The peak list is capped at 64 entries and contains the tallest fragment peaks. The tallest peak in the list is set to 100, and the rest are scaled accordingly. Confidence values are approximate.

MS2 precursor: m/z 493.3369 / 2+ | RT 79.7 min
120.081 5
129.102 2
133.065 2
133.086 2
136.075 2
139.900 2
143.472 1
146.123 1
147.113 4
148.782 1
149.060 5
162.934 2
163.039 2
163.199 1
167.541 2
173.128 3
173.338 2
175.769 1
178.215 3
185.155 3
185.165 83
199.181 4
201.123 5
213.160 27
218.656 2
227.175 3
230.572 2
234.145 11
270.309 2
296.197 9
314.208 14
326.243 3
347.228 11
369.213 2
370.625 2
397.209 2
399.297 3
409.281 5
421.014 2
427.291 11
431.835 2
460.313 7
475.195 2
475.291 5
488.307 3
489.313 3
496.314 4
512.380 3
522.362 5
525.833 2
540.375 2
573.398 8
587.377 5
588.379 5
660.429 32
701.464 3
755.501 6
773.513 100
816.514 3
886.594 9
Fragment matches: y1 +K = 147.113; y2 +S = 234.145; y3 +L = 347.228; y4 +L = 460.313; y5 +I = 573.398; y6 +S = 660.429; y7 +L = 773.513; y8 +I = 886.594; b2 +VI = 213.160; b3 +L = 326.243; y1-H2O = 129.102; y7-H2O = 755.501; a2 = 185.165; LS-CO internal = 173.128; IL-CO internal = 199.181; LS internal = 201.123; IL internal = 227.175; ILS-H2O internal = 296.197; ILS internal = 314.208; ILSI internal = 427.291
Proposed peptide: VILSILLSK [probable, 90%] or VLLSLLSIK [outside chance, 10%]
Another sequence also explains some of the peaks.
Mods: none
Calculated monoisotopic mass: 984.6583 Da
Backbone bonds with an ion: 8 of 8
Source protein: C-type lectin domain family 4 member G (CLEC4G, Q6UXB4)
Taxon: Homo sapiens
Measured neutral mass: 984.659 Da
Order taken from the database: none

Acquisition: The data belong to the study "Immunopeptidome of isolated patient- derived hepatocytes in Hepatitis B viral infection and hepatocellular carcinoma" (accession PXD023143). Derived from Homo sapiens. No digest: the peptides were measured without adding a protease. The spectra come from Orbitrap Fusion Lumos, and fragmentation was by HCD.